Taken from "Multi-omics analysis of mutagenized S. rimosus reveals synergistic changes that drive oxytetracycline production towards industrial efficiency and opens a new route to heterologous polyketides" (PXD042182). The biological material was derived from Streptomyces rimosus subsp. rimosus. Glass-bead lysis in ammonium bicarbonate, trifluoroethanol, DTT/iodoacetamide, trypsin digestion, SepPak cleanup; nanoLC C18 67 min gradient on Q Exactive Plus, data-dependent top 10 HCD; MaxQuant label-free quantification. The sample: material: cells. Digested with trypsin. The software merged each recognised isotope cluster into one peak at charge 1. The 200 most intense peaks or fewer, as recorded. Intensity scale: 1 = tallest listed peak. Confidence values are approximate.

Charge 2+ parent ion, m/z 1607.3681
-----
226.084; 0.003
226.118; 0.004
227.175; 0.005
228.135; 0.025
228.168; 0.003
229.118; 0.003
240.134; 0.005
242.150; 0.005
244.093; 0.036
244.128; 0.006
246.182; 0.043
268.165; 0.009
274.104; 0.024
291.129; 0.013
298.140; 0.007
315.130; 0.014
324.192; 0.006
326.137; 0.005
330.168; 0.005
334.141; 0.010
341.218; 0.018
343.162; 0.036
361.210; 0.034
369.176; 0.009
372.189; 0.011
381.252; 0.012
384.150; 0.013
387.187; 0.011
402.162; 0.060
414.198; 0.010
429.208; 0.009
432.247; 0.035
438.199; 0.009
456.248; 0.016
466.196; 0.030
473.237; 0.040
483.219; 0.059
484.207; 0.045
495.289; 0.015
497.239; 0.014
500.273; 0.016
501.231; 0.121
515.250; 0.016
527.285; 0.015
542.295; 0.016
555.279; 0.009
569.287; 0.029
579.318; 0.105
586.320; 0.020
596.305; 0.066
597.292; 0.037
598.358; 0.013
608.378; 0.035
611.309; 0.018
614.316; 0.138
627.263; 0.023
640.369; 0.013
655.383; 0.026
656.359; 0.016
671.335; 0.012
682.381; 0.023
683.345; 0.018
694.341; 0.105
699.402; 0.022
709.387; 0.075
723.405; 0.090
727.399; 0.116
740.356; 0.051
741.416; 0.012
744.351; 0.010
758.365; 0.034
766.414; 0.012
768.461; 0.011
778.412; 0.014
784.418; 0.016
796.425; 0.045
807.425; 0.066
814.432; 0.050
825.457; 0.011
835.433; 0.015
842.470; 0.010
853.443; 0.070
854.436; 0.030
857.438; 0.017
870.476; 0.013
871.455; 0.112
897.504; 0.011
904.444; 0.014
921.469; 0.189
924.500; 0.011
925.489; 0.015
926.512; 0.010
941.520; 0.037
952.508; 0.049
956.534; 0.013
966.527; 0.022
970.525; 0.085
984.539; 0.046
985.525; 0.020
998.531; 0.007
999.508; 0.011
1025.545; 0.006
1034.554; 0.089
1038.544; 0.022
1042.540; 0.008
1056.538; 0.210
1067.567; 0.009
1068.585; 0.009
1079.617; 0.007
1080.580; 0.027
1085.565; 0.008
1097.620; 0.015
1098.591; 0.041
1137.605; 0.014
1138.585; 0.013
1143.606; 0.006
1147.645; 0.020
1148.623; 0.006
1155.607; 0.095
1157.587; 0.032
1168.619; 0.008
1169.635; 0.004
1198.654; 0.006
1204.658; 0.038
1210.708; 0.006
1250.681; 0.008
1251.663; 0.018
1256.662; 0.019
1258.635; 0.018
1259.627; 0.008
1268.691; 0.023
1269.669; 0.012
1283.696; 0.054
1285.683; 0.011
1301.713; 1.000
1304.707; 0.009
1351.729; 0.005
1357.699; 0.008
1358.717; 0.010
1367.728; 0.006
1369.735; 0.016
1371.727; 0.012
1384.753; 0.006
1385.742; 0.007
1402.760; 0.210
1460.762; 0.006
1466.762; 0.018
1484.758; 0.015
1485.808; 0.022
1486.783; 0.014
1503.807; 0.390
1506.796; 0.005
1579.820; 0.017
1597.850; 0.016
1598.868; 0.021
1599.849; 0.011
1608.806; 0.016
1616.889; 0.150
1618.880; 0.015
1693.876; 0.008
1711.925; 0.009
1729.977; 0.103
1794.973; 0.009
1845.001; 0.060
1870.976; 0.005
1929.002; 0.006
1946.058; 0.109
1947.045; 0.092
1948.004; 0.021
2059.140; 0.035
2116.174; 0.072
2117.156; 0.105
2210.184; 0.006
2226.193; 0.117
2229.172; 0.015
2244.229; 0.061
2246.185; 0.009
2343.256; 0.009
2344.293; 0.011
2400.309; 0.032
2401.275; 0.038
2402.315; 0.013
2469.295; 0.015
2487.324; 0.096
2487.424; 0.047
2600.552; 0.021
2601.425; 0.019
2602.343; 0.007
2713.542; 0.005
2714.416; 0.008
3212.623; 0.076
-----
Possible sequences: {"SADQVLLSGVQGITDLITTPGLINLDFADVK": "99%"}
Modified residues: none
Monoisotopic mass: 3212.7180 Da
Precursor mass error: +1.1 ppm
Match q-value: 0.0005
Protein's organism: Streptomyces rimosus
Neutral mass: 3212.722 Da
Stretches of unproven order: S1-D3, V30-K31
Peak assignments: 226.118: int. SGV-H2O, 227.175: int. LL, 228.135: int. QV, 229.118: int. DL, 244.093: int. DQ, 244.128: int. SGV, 246.182: y2+, 268.165: int. PGL, 274.104: b3+, 315.130: int. ADQ, 330.168: int. ITD, 334.141: int. DFA, 341.218: int. QVL, 343.162: int. DQV, 361.210: y3+, 372.189: int. SGVQ, 381.252: int. PGLI, 384.150: b4-H2O+, 387.187: int. GITD, 402.162: b4+, 414.198: int. ADQV, 432.247: y4+, 456.248: int. DQVL, 473.237: a5+, 483.219: b5-H2O+, 484.207: b5-NH3+, 501.231: b5+, 579.318: y5+, 586.320: a6+, 596.305: b6-H2O+, 597.292: b6-NH3+, 608.378: int. PGLINL, 614.316: b6+, 694.341: y6+, 699.402: a7+, 709.387: b7-H2O+, 727.399: b7+, 796.425: b8-H2O+, 807.425: y7+, 814.432: b8+, 853.443: b9-H2O+, 854.436: b9-NH3+, 871.455: b9+, 904.444: y8-NH3+, 921.469: y8+, 952.508: b10-H2O+, 970.525: b10+, 1034.554: y9+, 1080.580: b11-H2O+, 1098.591: b11+, 1137.605: b12-H2O+, 1138.585: b12-NH3+, 1147.645: y10+, 1155.607: b12+, 1204.658: y11+, 1250.681: b13-H2O+, 1251.663: b13-NH3+, 1268.691: b13+, 1283.696: y12-H2O+, 1301.713: y12+, 1351.729: b14-H2O+, 1369.735: b14+, 1384.753: y13-H2O+, 1385.742: y13-NH3+, 1402.760: y13+, 1466.762: b15-H2O+, 1484.758: b15+, 1485.808: y14-H2O+, 1486.783: y14-NH3+, 1503.807: y14+, 1579.820: b16-H2O+, 1597.850: b16+, 1598.868: p-NH3++, 1599.849: y15-NH3+, 1616.889: y15+, 1729.977: y16+, 1794.973: b18-NH3+, 1845.001: y17+, 1946.058: y18+, 2059.140: y19+, 2116.174: y20+, 2226.193: y21-H2O+, 2244.229: y21+, 2400.309: y23+, 2487.324: y24+